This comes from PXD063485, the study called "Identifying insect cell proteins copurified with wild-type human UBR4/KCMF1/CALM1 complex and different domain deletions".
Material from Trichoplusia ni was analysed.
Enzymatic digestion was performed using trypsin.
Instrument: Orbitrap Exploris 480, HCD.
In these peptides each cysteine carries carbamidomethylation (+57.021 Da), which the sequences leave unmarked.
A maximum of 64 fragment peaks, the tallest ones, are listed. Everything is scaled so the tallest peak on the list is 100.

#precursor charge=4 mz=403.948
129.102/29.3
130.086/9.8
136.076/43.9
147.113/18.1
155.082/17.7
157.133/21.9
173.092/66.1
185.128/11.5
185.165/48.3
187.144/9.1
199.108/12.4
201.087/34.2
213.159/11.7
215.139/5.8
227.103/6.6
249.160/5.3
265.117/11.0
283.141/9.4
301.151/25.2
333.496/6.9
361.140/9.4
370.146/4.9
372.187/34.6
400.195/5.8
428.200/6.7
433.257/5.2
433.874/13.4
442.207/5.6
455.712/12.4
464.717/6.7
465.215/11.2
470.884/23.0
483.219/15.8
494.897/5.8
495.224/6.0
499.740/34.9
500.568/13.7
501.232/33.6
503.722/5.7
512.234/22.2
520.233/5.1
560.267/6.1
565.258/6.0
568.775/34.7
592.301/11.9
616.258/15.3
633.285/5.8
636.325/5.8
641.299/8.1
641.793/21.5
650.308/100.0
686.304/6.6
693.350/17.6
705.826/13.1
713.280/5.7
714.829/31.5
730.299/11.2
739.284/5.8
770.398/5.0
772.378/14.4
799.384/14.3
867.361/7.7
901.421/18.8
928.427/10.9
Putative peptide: LAEYIRHNDEAN[Ammonia-loss]GK - 70% / anything else - 30%
Neutral mass: 1611.763 Da
Fragment ions: 147.113 is y1 +K, 301.151 is y3 +N[Ammonia-loss]G, 372.187 is y4 +A, 501.232 is y5 +E, 616.258 is y6 +D, 730.299 is y7 +N, 867.361 is y8 +H, 512.234 is y9^2+ +R, 568.775 is y10^2+ +I, 650.308 is y11^2+ +Y, 433.874 is y11^3+, 714.829 is y12^2+ +E, 500.568 is y13^3+ +A, 185.128 is b2 +LA, 129.102 is y1-H2O, 130.086 is y1-NH3, 283.141 is y3-H2O, 483.219 is y5-H2O, 713.280 is y7-NH3, 503.722 is y9-NH3^2+, 560.267 is y10-NH3^2+, 641.299 is y11-H2O^2+, 641.793 is y11-NH3^2+, 705.826 is y12-H2O^2+, 157.133 is a2, 173.092 is internal AE-CO, 201.087 is internal AE, 433.257 is internal YIR, 136.076 is imm(Y)